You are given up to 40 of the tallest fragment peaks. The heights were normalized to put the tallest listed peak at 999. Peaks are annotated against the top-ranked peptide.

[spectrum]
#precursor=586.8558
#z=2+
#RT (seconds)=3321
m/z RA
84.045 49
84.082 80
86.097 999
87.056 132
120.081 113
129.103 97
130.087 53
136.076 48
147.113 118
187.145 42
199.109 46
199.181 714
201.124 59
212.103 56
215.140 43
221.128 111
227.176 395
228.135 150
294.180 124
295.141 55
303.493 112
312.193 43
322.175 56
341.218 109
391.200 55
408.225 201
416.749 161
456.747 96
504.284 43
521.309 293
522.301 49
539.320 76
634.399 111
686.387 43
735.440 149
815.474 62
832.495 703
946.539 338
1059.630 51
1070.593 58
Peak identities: y(1) +K = 147.11, y(2) +F = 294.18, y(3) +N = 408.23, y(4) +L = 521.31, y(5) +I = 634.40, y(6) +T = 735.44, y(7) +P = 832.50, y(7)^2+ = 416.75, y(8) +N = 946.54, y(9) +L = 1059.63, b(2) +LL = 227.18, b(3) +N = 341.22, b(5) +PT = 539.32, y(1)-18 = 129.10, y(1)-17 = 130.09, y(3)-17 = 391.20, y(4)-17 = 504.28, y(7)-17 = 815.47, a(2) = 199.18, int. TI-28 = 187.15, int. PT = 199.11, int. NP = 212.10, int. TI = 215.14, int. LN = 228.14, int. PTI = 312.19, int. PTILNF = 686.39, immonium K-17 = 84.08, immonium L/I = 86.10, immonium N = 87.06, immonium F = 120.08
Match: LLNPTILNFK [secure]
PTMs: none
Molecular formula: C56H93N13O14
Error: +0.5 ppm
Matched intensity: 89%
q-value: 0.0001
Protein match: AT03632p (Dmel\CG6310, Q8T4C9)
Location: 61-70
Taxon: Drosophila melanogaster
Observed mass: 1171.697 Da
Stretches of unproven order: none

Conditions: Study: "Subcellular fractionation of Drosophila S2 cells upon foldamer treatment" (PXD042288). The sample under study is from Drosophila melanogaster. The study examines how synthetic foldamers that mimic double-stranded DNA affect the chromatin-bound proteome, with a focus on interference with the origin recognition complex. Drosophila cells were grown with 10 µM foldamer or without foldamer for 48 h, then separated into subcellular fractions for proteomic comparison. Digestion: trypsin. Which instrument and fragmentation? Q Exactive HF and HCD.